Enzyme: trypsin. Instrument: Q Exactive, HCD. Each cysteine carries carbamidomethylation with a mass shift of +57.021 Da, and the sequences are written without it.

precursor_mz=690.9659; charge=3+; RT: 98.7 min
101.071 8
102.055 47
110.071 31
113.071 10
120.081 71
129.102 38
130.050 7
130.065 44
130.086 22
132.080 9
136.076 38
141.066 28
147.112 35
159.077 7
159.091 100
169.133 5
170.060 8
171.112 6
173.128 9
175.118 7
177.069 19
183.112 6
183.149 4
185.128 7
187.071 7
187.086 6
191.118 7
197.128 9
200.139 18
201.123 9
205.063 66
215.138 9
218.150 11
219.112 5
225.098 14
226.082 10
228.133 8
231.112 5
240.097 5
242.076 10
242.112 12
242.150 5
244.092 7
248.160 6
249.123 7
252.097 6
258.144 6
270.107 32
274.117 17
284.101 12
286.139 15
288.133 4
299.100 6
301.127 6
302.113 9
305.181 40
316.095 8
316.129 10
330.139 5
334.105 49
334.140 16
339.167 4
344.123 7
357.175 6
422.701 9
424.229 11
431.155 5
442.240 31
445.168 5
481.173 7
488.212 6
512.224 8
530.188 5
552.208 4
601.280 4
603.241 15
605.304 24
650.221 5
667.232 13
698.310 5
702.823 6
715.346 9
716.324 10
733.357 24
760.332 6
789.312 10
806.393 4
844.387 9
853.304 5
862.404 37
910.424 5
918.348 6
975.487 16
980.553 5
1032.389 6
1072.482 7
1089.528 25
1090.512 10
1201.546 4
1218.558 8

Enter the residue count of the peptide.
Its length is 17 residues.

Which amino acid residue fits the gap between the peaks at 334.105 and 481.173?
Measured gap 147.068 versus residue mass 147.068: a match to phenylalanine (F).

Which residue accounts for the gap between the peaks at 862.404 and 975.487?
The step is 113.083; leucine or isoleucine (L/I) has residue mass 113.084 and matches it.

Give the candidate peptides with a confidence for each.
M[Oxidation]GQ[Deamidated]FADWENLEQYHSAK
Est. probability: 99%

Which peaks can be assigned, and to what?
- immonium Q, 101.071
- immonium E, 102.055
- immonium H, 110.071
- immonium F, 120.081
- y1-H2O, 129.102
- y1-NH3, 130.086
- immonium Y, 136.076
- b2-CH4SO, 141.066
- y1, 147.112
- internal SA, 159.077
- immonium W, 159.091
- a2, 177.069
- internal GQ[Deamidated], 187.071
- internal FA-CO, 191.118
- y2-H2O, 200.139
- y2-NH3, 201.123
- b2, 205.063
- y2, 218.150
- internal FA, 219.112
- internal HS, 225.098
- internal EN-H2O, 226.082
- internal NL, 228.133
- internal EN, 244.092
- b3-CH4SO, 270.107
- internal DW-CO, 274.117
- internal WE-CO, 288.133
- internal YH, 301.127
- internal DW, 302.113
- y3, 305.181
- b3-H2O, 316.095
- internal WE, 316.129
- b3, 334.105
- internal GQ[Deamidated]F, 334.140
- internal ENL-H2O, 339.167
- internal ENL, 357.175
- y7-H2O^2, 422.701
- y4-H2O, 424.229
- internal DWE, 431.155
- y4, 442.240
- b4, 481.173
- b5-CH4SO, 488.212
- b5, 552.208
- y10-NH3^2, 601.280
- b6-CH4SO, 603.241
- y5, 605.304
- b6, 667.232
- y11^2, 702.823
- y6-H2O, 715.346
- y6-NH3, 716.324
- y6, 733.357
- y12^2, 760.332
- y7-H2O, 844.387
- b7, 853.304
- y7, 862.404
- y8, 975.487
- y9, 1089.528
- y10-NH3, 1201.546
- y10, 1218.558

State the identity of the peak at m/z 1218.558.
The peak at m/z 1218.558 belongs to y10, i.e. the last 10 residues (ENLEQYHSAK), charge 1+.

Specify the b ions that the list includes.
b2, b3, b4, b5, b6 and b7.

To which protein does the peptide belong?
TauD/TfdA-like domain-containing protein (DASC09_052840, A0AAV5QT99, Saccharomycopsis crataegensis), residues 332 to 348.

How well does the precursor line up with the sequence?
Referenced to the computed m/z of 690.9669, the error is -1.5 ppm.